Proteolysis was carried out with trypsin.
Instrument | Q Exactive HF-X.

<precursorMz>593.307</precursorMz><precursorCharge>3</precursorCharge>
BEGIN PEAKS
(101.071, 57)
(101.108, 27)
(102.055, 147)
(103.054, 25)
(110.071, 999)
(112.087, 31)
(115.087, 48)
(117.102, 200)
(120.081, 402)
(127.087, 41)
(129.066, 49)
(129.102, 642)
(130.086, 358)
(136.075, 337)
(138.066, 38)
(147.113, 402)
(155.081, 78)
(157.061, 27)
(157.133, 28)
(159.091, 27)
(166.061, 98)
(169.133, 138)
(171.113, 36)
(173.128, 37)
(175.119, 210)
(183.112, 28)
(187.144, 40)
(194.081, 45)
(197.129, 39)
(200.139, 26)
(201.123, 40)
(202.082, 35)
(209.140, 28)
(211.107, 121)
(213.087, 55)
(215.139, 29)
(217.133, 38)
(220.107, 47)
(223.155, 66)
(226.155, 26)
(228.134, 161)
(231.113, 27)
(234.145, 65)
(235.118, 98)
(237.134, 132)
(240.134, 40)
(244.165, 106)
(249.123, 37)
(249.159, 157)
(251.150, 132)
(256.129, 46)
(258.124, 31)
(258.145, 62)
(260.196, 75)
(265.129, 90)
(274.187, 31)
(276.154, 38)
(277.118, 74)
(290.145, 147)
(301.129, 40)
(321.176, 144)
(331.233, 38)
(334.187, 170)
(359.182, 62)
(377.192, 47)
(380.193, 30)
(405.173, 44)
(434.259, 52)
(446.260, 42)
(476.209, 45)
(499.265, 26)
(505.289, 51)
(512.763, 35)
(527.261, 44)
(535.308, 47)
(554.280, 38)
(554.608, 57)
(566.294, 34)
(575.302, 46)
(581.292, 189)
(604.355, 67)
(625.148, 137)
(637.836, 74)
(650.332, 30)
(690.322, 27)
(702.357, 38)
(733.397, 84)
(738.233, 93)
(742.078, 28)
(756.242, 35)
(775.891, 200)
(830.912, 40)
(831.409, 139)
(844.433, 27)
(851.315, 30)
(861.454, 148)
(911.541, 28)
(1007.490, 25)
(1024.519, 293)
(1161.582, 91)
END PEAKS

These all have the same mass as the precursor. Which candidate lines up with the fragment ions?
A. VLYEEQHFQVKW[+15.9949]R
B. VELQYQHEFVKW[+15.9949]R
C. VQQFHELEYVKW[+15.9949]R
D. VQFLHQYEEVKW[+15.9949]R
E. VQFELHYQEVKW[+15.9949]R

Which one? E, VQFELHYQEVKW[+15.9949]R. The b and y ions that match come to 4 for A, 4 for B, 6 for C, 8 for D and 14 for E.

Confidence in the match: 0.90
Assignments:
  101.071 Q immonium
  101.108 K immonium
  102.055 E immonium
  110.071 H immonium
  112.087 R-NH3 immonium
  120.081 F immonium
  136.075 Y immonium
  159.091 W immonium
  175.119 y1+
  200.139 a2+
  211.107 b2-NH3+
  228.134 b2+
  359.182 y2-H2O+
  377.192 y2+
  380.193 int ELH
  405.173 int QFE
  505.289 y3+
  512.763 y7++
  527.261 int FELH
  581.292 y8++
  604.355 y4+
  637.836 y9++
  702.357 y10++
  733.397 y5+
  775.891 y11++
  830.912 y12-H2O++
  831.409 y12-NH3++
  844.433 y6-NH3+
  861.454 y6+
  1007.490 y7-NH3+
  1024.519 y7+
  1161.582 y8+